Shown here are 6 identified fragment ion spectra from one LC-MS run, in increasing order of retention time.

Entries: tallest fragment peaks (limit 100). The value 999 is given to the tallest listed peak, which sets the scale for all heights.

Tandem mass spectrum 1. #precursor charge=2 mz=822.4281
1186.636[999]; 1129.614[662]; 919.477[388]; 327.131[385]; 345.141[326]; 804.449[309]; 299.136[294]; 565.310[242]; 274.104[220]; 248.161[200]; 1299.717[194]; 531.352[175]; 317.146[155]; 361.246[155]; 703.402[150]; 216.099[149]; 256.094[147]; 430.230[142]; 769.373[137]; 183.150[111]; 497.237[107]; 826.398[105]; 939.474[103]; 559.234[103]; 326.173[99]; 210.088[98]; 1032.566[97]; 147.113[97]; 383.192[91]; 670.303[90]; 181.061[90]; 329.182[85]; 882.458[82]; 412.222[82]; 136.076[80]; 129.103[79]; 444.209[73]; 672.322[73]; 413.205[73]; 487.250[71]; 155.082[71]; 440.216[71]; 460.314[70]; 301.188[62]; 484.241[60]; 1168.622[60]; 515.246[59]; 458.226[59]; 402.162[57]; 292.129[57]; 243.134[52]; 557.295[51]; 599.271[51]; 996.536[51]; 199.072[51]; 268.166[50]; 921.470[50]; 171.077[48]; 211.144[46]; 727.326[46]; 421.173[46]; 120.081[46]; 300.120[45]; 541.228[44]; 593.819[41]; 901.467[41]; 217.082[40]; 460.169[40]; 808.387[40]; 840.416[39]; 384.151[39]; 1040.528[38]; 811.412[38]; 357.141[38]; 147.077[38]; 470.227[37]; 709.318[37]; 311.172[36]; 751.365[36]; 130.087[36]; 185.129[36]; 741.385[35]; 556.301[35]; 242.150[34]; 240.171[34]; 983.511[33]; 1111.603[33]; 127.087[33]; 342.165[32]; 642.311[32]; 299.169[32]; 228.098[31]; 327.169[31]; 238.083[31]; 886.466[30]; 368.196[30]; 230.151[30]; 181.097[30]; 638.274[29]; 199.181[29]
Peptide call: ESGALGPIDTGDAVITK (99%)
Mods: none | Error: +0.2 ppm | Taxon: Gibberella zeae | Measured neutral mass: 1642.842 Da
Explained peaks: {"internal-GP-CO": 127.087, "y1-H2O": 129.103, "y1-NH3": 130.087, "y1": 147.113, "internal-GP": 155.082, "internal-PI-CO": 183.150, "internal-AL": 185.129, "b2-H2O": 199.072, "internal-PI": 211.144, "internal-SGA": 216.099, "b2": 217.082, "y2-H2O": 230.151, "internal-GAL": 242.150, "y2": 248.161, "b3-H2O": 256.094, "internal-LGP": 268.166, "b3": 274.104, "a4": 317.146, "internal-PID": 326.173, "b4-H2O": 327.131, "internal-SGAL": 329.182, "b4": 345.141, "y3": 361.246, "internal-GPID": 383.192, "a5": 430.230, "b5-H2O": 440.216, "b5": 458.226, "y4": 460.314, "internal-PIDTG": 484.241, "a6": 487.250, "b6-H2O": 497.237, "b6": 515.246, "y5": 531.352, "y11-H2O++": 556.301, "y11++": 565.310, "y12++": 593.819, "internal-PIDTGD": 599.271, "y7": 703.402, "y8": 804.449, "b9": 840.416, "y9-H2O": 901.467, "y9": 919.477, "y10": 1032.566, "y11-H2O": 1111.603, "y11": 1129.614, "y12-H2O": 1168.622, "y12": 1186.636, "y13": 1299.717}

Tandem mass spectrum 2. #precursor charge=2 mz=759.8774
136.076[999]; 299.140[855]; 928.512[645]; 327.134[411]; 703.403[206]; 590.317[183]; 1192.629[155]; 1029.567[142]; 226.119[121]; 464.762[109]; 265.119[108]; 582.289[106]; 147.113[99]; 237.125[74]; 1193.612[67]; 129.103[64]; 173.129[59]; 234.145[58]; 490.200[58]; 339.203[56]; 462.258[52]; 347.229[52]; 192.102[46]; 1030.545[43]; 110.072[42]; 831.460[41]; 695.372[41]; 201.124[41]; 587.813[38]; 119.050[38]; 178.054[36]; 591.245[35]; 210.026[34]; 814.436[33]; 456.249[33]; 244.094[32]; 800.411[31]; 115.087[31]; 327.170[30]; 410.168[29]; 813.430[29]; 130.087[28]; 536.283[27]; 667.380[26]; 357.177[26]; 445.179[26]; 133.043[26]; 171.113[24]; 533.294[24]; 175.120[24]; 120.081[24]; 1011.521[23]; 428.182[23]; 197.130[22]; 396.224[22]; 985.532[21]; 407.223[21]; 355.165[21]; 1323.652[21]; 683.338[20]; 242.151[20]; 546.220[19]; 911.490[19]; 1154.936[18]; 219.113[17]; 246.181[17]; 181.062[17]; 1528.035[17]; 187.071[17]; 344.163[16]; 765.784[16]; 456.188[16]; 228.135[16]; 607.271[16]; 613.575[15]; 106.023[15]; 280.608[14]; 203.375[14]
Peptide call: YYYTPQLGADLSK (99%)
Mods: none | Error: +0.0 ppm | Taxon: Gibberella zeae | Measured neutral mass: 1517.740 Da
Explained peaks: {"y1-H2O": 129.103, "y1-NH3": 130.087, "imm. Y": 136.076, "y1": 147.113, "internal-LG": 171.113, "internal-LS-CO": 173.129, "internal-AD": 187.071, "internal-LS": 201.124, "internal-PQ": 226.119, "y2": 234.145, "internal-YT-CO": 237.125, "internal-QL": 242.151, "internal-GAD": 244.094, "internal-YT": 265.119, "a2": 299.140, "b2": 327.134, "internal-TPQ": 327.170, "internal-PQL": 339.203, "y3": 347.229, "internal-LGAD": 357.177, "internal-PQLG": 396.224, "y8-H2O++": 407.223, "internal-YYT": 428.182, "y9-NH3++": 456.249, "y4": 462.258, "y9++": 464.762, "b3": 490.200, "y5": 533.294, "internal-PQLGAD": 582.289, "y11-H2O++": 587.813, "y6": 590.317, "b4": 591.245, "y7": 703.403, "y8-NH3": 814.436, "y8": 831.460, "y9-NH3": 911.490, "y9": 928.512, "y10": 1029.567, "y11": 1192.629}

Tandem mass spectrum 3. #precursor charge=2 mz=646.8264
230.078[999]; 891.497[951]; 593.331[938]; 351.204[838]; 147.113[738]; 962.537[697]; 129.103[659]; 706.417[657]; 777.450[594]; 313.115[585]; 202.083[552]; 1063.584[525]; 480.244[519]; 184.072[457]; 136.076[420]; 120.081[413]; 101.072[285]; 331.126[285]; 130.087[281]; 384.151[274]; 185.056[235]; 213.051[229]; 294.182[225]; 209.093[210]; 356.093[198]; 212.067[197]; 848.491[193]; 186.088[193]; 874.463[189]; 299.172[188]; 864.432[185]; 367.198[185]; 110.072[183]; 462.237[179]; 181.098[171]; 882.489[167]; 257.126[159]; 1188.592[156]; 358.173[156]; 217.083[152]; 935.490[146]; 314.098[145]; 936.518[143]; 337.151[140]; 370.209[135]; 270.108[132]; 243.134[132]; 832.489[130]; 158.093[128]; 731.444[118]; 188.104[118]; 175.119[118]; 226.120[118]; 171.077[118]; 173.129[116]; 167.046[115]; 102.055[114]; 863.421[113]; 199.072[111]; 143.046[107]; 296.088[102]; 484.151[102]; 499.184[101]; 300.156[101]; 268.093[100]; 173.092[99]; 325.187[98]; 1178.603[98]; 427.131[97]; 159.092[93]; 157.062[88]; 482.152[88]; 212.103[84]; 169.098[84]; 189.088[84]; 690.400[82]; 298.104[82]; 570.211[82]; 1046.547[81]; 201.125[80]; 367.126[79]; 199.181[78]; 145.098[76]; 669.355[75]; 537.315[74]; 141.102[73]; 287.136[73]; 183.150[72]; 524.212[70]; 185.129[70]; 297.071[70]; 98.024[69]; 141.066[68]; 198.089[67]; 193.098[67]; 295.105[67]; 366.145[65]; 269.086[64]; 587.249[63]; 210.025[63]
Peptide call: NDTANAILEGFK (99%)
Mods: none | Error: -2.0 ppm | Taxon: Gibberella zeae | Measured neutral mass: 1291.638 Da
Explained peaks: {"imm. E": 102.055, "imm. F": 120.081, "y1-H2O": 129.103, "y1-NH3": 130.087, "internal-TA-CO": 145.098, "y1": 147.113, "internal-AN-CO": 158.093, "internal-TA": 173.092, "internal-AI": 185.129, "internal-AN": 186.088, "internal-DT-CO": 189.088, "internal-DT-H2O": 199.072, "a2": 202.083, "b2-H2O": 212.067, "b2-NH3": 213.051, "internal-DT": 217.083, "b2": 230.078, "internal-LE": 243.134, "internal-ANA": 257.126, "internal-TAN": 287.136, "y2": 294.182, "internal-NAI": 299.172, "internal-LEG": 300.156, "b3-H2O": 313.115, "b3-NH3": 314.098, "b3": 331.126, "y3": 351.204, "internal-TANA": 358.173, "internal-ANAI": 370.209, "b4-H2O": 384.151, "y4-H2O": 462.237, "y4": 480.244, "b5-NH3": 499.184, "b6-NH3": 570.211, "b6": 587.249, "y5": 593.331, "y6": 706.417, "y7": 777.450, "y8-NH3": 874.463, "y8": 891.497, "y9": 962.537, "y10-NH3": 1046.547, "y10": 1063.584, "y11": 1178.603}

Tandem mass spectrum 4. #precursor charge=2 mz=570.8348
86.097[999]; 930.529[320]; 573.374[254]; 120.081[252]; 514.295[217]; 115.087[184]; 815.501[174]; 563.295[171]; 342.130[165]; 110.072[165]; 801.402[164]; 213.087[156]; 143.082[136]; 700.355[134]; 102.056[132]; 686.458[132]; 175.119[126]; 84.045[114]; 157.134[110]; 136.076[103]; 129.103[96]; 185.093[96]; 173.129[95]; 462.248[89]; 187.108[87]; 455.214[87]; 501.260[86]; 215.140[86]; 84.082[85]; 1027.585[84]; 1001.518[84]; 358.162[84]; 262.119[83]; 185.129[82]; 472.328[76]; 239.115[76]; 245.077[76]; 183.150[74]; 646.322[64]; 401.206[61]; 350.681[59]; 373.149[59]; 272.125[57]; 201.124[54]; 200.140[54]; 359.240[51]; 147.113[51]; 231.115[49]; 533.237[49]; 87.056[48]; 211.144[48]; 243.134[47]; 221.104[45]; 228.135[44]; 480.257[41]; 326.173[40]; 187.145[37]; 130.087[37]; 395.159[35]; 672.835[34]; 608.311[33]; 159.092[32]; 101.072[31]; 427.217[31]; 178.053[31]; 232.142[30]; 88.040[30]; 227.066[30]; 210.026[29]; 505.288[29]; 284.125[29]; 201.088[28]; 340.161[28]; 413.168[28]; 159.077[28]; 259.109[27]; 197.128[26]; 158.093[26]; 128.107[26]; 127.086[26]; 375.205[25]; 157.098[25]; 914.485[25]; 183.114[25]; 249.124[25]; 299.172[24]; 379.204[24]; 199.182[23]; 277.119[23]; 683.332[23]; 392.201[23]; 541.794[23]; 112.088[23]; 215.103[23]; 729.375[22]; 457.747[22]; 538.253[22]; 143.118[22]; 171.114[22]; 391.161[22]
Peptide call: LPDEITIALR (99%)
Mods: none | Error: +0.0 ppm | Taxon: Gibberella zeae | Measured neutral mass: 1139.655 Da
Explained peaks: {"imm. E-H2O": 84.045, "imm. L/I": 86.097, "imm. D": 88.040, "imm. E": 102.056, "imm. R-NH3": 112.088, "y1-NH3": 158.093, "y1": 175.119, "a2": 183.150, "b2": 211.144, "b3": 326.173, "internal-PDE": 342.130, "internal-DEI": 358.162, "y3": 359.240, "a4": 427.217, "b4": 455.214, "y4": 472.328, "y9-H2O++": 505.288, "y9++": 514.295, "y5": 573.374, "y6": 686.458, "y7": 815.501, "y8": 930.529, "y9": 1027.585}

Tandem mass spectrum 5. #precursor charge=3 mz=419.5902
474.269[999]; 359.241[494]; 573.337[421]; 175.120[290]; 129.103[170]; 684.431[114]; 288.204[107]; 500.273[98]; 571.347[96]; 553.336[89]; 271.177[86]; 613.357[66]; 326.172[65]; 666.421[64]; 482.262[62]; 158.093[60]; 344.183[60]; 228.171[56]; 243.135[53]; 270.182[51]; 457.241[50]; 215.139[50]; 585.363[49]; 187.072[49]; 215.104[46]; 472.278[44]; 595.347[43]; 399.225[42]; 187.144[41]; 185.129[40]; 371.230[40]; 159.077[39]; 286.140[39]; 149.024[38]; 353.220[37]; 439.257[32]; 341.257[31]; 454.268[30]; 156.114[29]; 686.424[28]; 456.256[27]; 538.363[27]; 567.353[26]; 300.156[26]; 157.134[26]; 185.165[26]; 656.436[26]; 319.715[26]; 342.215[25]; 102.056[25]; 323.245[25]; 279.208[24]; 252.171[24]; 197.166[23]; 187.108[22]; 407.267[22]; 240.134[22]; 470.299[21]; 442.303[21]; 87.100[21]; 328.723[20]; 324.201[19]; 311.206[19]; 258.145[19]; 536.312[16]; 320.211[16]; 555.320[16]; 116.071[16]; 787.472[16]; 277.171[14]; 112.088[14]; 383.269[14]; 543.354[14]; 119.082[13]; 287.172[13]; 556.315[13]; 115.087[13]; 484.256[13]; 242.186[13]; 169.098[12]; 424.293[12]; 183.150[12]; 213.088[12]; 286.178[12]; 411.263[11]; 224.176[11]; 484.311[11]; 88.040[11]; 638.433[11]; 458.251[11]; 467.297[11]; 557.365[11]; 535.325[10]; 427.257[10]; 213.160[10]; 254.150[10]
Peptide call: VKLETLVDALR (98%)
Mods: none | Error: -1.0 ppm | Taxon: Gibberella zeae | Measured neutral mass: 1255.749 Da
Explained peaks: {"imm. D": 88.040, "imm. E": 102.056, "imm. R-NH3": 112.088, "internal-AL-CO": 157.134, "y1-NH3": 158.093, "internal-DA-CO": 159.077, "y1": 175.120, "internal-AL": 185.129, "internal-LV-CO": 185.165, "internal-DA": 187.072, "internal-VD-CO": 187.108, "internal-TL-CO": 187.144, "internal-LV": 213.160, "internal-VD": 215.104, "internal-TL": 215.139, "b2": 228.171, "internal-KL": 242.186, "internal-LE": 243.135, "y2-NH3": 271.177, "b5-H2O++": 277.171, "internal-VDA": 286.140, "b5++": 286.178, "y5++": 287.172, "y2": 288.204, "internal-DAL": 300.156, "b3-H2O": 323.245, "internal-LET-H2O": 326.172, "b3": 341.257, "y3-NH3": 342.215, "internal-LET": 344.183, "internal-KLE-H2O": 353.220, "y3": 359.241, "internal-KLE": 371.230, "internal-LVDA": 399.225, "a4": 442.303, "y4-H2O": 456.256, "y4-NH3": 457.241, "b4": 470.299, "internal-KLET": 472.278, "y4": 474.269, "a5": 543.354, "b5-H2O": 553.336, "y5-NH3": 556.315, "b5": 571.347, "y5": 573.337, "a6": 656.436, "b6-H2O": 666.421, "b6": 684.431, "y6": 686.424, "y7": 787.472}

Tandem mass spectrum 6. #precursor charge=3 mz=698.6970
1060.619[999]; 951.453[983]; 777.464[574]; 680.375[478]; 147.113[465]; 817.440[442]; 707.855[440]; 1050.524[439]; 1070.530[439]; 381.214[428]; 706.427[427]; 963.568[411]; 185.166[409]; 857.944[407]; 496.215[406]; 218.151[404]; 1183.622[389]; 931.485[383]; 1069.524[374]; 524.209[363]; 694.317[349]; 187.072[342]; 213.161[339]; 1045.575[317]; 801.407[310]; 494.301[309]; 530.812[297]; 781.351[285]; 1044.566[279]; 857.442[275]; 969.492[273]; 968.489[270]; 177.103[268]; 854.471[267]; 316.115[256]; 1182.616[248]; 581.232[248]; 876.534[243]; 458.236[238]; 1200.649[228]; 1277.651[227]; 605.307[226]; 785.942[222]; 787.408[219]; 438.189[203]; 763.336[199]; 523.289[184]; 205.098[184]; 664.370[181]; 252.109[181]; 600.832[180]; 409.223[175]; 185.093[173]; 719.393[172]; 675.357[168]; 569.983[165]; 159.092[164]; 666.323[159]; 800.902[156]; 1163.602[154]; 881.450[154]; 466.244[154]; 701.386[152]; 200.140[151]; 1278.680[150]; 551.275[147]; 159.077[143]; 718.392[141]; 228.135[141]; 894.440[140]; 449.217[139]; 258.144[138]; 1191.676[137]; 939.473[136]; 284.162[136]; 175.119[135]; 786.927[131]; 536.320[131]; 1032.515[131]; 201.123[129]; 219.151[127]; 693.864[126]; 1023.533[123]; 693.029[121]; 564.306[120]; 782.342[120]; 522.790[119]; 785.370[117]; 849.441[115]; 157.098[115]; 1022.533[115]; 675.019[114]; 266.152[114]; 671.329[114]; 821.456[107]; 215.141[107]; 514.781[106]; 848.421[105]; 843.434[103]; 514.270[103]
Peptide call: ADEAHGLSLGVLNHWLYAK (99%)
Mods: none | Error: -0.1 ppm | Taxon: Gibberella zeae | Measured neutral mass: 2093.069 Da
Explained peaks: {"y1": 147.113, "internal-GV": 157.098, "a2": 159.077, "imm. W": 159.092, "internal-VL-CO": 185.166, "b2": 187.072, "y2-H2O": 200.140, "y2-NH3": 201.123, "internal-VL": 213.161, "y2": 218.151, "internal-LN": 228.135, "internal-NH": 252.109, "internal-GLS": 258.144, "b3": 316.115, "y3": 381.214, "y6++": 409.223, "internal-NHW": 438.189, "y7++": 466.244, "y4": 494.301, "a5": 496.215, "y8-NH3++": 514.270, "y8++": 522.790, "b5": 524.209, "internal-LNHW": 551.275, "b6": 581.232, "y10++": 600.832, "a7": 666.323, "y18+++": 675.019, "y18+++ iso1": 675.357, "y5": 680.375, "precursor-NH3+++": 693.029, "b7": 694.317, "b14++": 707.855, "b8-H2O": 763.336, "b8": 781.351, "y14++": 785.942, "b15++": 800.902, "y6": 817.440, "y15++": 854.471, "b16++": 857.442, "b16++ iso1": 857.944, "b9": 894.440, "y7": 931.485, "b10": 951.453, "a11": 1022.533, "a11 iso1": 1023.533, "b11-H2O": 1032.515, "y8": 1044.566, "y8 iso1": 1045.575, "b11": 1050.524, "b12": 1163.602, "y10-NH3": 1183.622, "y10": 1200.649, "b13": 1277.651}
Likely also present: GFMPSVAGIVVYR, 2+, precursor 698.38. Ions: y1 175.119, b2 205.098, y4 536.320, y6 706.427, y7 777.464, y8 876.534, y9 963.568, y10 1060.619

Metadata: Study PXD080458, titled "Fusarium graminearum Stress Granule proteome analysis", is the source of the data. Species of origin: Fusarium graminearum. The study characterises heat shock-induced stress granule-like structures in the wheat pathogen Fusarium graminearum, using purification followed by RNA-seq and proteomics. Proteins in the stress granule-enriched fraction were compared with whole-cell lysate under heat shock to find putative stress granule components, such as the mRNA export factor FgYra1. Sample conditions: extract: stress granule-enriched fraction. Peptides were produced with trypsin as the protease. The instrument was Q Exactive.